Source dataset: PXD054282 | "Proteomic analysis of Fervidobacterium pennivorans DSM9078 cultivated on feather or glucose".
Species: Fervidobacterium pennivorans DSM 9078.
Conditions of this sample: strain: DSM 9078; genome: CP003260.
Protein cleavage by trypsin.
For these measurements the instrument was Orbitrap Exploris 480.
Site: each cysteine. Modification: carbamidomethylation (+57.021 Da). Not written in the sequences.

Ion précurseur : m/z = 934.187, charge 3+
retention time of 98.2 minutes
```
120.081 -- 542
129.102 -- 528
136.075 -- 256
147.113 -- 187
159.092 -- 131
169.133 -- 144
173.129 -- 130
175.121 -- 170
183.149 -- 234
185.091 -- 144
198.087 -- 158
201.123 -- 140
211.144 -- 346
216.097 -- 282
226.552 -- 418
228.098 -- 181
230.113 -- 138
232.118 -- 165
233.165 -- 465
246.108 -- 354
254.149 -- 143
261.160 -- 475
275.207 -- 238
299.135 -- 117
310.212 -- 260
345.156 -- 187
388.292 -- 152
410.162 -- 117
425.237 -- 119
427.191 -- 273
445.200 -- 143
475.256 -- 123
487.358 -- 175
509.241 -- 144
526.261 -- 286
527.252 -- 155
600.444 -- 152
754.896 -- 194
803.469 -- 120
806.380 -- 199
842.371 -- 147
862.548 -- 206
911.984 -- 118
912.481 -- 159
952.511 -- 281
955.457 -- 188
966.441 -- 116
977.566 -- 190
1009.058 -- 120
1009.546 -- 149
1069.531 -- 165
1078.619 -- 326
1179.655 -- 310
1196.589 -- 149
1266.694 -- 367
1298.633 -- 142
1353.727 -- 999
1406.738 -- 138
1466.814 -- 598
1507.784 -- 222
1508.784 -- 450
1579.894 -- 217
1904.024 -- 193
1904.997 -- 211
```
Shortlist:
* IFVDPLVLPIGANQDYNVTLETIKK (prob. 90%)
Modifications: none; Monoisotopic mass: 2799.5422 Da; Explained intensity: 26%; Bonds covered: 7 of 24; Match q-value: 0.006; From protein: Methionine synthase (Ferpe_0975, H9UC42); Location: 481-505; Neutral mass: 2799.539 Da; Residues the ladder does not order: I1-F2, V3-D4, P5-V7, P9-T22
Ions assigned:
F immonium	120.081
y1-H2O	129.102
Y immonium	136.075
y1	147.113
a2	233.165
b2	261.160
y2	275.207
internal PLV	310.212
y3	388.292
internal VDPL	425.237
b4	475.256
y17++	952.511
y18++	1009.058
y17	1904.024
Probable co-eluting peptide: SGTLPLTQLIDLCYSGK, charge 2, m/z 933.49; its peaks: b3 246.108, y7 842.371, y8 955.457, y13 1507.784